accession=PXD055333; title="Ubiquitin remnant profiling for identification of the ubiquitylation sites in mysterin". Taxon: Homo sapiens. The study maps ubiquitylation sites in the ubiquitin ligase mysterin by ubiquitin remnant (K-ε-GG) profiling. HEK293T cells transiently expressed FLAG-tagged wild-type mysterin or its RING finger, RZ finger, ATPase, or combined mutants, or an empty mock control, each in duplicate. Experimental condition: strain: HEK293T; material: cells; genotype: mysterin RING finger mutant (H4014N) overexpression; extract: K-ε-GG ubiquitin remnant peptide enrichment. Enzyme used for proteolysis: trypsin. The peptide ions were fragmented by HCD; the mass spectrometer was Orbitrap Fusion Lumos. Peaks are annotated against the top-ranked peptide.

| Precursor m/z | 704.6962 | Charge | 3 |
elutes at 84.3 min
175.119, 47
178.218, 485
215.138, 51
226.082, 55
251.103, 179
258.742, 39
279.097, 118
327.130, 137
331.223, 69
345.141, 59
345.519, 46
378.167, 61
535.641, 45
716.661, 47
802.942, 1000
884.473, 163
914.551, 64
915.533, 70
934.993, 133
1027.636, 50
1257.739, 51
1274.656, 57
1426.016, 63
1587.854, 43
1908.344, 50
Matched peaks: {"y1+": 175.119, "b2-H2O+": 226.082, "b3-H2O+": 327.130, "y2+": 331.223, "b3+": 345.141, "y12++": 802.942, "y13++": 884.473, "y14++": 934.993, "y12-NH3+": 1587.854}
Plausible peptides:
1. ENTYPFLAMIMLK(+114.04)DRR (90%)
Modifications: a diglycine remnant of ubiquitin on K13
Precursor error: +0.6 ppm
Intensity explained: 54%
Source protein: FAS-associated factor 2 (FAF2, Q96CS3)
Residues whose order the peaks leave open: E1-N2, P5-D14